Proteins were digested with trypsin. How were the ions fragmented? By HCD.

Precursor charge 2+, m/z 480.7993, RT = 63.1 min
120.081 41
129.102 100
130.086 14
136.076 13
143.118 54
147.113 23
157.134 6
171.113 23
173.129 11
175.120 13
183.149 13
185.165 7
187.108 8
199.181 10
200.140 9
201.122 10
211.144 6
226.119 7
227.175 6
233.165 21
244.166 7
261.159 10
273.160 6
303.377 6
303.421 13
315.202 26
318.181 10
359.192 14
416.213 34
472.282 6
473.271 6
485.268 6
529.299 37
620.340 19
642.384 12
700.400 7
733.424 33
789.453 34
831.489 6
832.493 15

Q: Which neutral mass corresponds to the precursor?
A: Neutral mass = 2 × (m/z − 1.00728) = 959.584 Da.

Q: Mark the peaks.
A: 147.113 y1 +K; 315.202 y3 +PA; 473.271 y5 +SA; 620.340 y6 +F; 733.424 y7 +I; 832.493 y8 +V; 129.102 y1-H2O; 130.086 y1-NH3; 200.140 y2-H2O; 201.122 y2-NH3; 211.144 b2-NH3; 472.282 precursor-NH3++; 120.081 imm(F)

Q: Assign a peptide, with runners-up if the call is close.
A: KVIFSAPAK
Estimated confidence: 99%